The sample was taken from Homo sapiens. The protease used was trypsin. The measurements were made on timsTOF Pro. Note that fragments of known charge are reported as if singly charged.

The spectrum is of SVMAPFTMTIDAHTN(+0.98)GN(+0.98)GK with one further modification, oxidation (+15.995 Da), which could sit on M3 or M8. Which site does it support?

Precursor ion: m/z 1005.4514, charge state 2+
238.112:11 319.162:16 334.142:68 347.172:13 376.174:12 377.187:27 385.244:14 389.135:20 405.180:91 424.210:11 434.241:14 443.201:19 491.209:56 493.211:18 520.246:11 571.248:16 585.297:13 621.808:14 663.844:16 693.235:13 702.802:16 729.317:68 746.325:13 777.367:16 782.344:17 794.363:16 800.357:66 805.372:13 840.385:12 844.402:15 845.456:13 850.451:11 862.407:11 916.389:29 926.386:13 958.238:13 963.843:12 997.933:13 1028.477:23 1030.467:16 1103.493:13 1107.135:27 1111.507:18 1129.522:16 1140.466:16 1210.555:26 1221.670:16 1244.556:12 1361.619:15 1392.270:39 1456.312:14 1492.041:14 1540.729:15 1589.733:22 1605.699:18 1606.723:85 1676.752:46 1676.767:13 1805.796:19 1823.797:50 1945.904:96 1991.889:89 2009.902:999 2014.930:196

Site: M3. Peptide: SVM(+15.99)APFTMTIDAHTN(+0.98)GN(+0.98)GK. The ion evidence from b(3) at 334.142, b(4) at 405.180 and y(16) at 1676.752 matches a modified M3 and not a modification on M8.

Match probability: 85%
Peak assignments: 319.162 y(3), 334.142 b(3), 377.187 a(4), 405.180 b(4), 491.209 y(5), 729.317 y(7), 746.325 y(14)-NH3²⁺, 782.344 y(8)-H2O, 794.363 y(15)-H2O²⁺, 800.357 y(8), 1028.477 y(10), 1111.507 y(11)-H2O, 1129.522 y(11), 1210.555 b(11), 1361.619 y(13), 1605.699 y(15), 1676.752 y(16), 1805.796 y(17)-H2O, 1823.797 y(17), 2009.902 precursor